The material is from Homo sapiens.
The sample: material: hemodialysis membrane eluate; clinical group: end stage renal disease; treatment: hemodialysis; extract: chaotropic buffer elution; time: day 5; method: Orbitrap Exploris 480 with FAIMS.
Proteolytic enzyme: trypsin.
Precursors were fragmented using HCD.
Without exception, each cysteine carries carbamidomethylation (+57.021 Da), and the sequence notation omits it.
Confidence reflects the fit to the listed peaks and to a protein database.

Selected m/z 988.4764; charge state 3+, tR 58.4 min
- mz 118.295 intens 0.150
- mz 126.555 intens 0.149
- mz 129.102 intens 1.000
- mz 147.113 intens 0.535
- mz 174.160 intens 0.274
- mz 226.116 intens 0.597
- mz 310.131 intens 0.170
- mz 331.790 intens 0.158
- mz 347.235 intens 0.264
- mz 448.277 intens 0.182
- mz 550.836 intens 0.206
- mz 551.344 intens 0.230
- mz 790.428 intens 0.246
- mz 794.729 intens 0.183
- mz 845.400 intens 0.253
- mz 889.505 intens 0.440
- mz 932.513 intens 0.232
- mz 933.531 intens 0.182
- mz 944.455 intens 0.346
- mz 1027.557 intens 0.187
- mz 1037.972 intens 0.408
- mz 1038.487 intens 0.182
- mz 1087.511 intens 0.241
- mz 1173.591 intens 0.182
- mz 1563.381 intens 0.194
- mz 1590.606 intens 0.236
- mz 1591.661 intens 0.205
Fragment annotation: 129.102: y1-18, 147.113: y1, 347.235: y3, 448.277: y4, 790.428: y7, 845.400: b6, 889.505: y8, 944.455: b7, 1037.972: b16^2+, 1087.511: b17^2+
Possible peptides:
1. WERPFEVKDTEEEDFHVDQVTTVK	0.90
Modifications: none; Chemical formula: C132H195N33O45; Precursor mass error: +3.0 ppm; Bonds covered: 7 of 23; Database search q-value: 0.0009; From protein: Alpha-1-antitrypsin (SERPINA1, P01009); Measured neutral mass: 2962.407 Da